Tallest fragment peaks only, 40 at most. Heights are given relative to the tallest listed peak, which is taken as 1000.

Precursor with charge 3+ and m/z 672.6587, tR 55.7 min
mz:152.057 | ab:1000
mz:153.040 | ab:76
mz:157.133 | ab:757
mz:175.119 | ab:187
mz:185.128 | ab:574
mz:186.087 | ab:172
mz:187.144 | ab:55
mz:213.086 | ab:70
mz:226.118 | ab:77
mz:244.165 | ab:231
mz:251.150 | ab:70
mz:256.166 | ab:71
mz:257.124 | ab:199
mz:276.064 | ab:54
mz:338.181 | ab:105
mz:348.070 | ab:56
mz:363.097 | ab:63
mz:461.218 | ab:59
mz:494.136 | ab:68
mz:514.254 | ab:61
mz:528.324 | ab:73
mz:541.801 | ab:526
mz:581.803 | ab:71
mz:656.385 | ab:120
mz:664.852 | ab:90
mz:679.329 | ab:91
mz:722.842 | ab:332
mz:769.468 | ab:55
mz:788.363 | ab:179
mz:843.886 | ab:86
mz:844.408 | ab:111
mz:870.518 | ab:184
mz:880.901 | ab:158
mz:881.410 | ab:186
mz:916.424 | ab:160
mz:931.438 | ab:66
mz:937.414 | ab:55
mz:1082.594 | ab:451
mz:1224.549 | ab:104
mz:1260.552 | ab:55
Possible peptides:
1. ALAGQMSC(+57.02)DPDTIQRQPK, probability 99%
Formula: C82H138N26O29S2
Precursor mass error: -1.1 ppm
Matched intensity: 69%
Bond coverage: 11 of 17
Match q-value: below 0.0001
From protein: TraD/TraG TraM recognition site domain-containing protein (SPO1230, Q5LU28)
Residues: 591-608
Protein's organism: Ruegeria pomeroyi
Order not shown by the fragments: A1-L2, G4-Q5, C8-D9, P10-D11, R15-Q16, P17-K18
Fragment assignments: 244.165: y2+; 528.324: y4+; 656.385: y5+; 769.468: y6+; 870.518: y7+; 1082.594: y9+; 541.801: y9++; 679.329: y11++; 722.842: y12++; 788.363: y13++; 880.901: y15++; 916.424: y16++; 185.128: b2+; 256.166: b3+; 843.886: y14-NH3++; 157.133: a2+; 186.087: int. GQ; 213.086: int. DP; 226.118: int. QP; 257.124: int. AGQ; 276.064: int. C(+57.02)D; 363.097: int. SC(+57.02)D; 494.136: int. MSC(+57.02)D; 881.410: y15++ isotope

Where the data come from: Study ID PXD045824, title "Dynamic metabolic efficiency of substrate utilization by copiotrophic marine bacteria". The study covers Alteromonas macleodii and Ruegeria pomeroyi DSS-3. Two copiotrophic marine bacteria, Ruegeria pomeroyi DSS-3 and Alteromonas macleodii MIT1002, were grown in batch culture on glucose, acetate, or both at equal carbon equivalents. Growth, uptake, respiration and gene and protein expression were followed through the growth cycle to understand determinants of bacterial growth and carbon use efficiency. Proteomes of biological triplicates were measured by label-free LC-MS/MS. Conditions of this sample: strain: DSS-3; material: cells; medium: glucose + acetate. Protein cleavage by trypsin. Measured on Orbitrap Fusion.